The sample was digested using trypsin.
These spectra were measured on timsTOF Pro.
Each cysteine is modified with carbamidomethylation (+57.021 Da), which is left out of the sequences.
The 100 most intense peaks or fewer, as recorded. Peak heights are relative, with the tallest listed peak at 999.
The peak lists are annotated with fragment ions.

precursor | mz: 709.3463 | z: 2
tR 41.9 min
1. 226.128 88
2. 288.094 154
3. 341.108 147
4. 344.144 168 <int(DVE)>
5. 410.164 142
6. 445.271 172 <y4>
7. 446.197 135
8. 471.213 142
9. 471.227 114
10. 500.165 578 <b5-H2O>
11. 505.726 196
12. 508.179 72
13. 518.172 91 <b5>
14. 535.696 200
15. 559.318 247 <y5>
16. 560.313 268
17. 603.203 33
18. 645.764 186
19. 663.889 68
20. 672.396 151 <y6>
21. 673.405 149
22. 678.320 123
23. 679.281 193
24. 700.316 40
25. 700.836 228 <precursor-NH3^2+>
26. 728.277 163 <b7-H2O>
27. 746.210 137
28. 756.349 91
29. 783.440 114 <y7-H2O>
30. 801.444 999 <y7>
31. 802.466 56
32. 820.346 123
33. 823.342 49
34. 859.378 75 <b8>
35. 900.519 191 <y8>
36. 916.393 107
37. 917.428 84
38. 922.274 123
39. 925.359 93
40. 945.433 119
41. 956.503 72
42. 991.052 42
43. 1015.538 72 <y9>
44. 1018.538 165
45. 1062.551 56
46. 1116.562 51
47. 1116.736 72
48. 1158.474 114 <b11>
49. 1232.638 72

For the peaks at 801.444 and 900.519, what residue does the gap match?
The peaks are 99.075 apart, matching valine (V) with residue mass 99.068.

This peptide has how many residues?
Residues: 13.

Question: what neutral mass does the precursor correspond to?
It is 1416.678 Da, since (m/z − 1.00728) × 2 gives that value.

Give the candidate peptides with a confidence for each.
EGDTDVEINNALK
Confidence: 0.99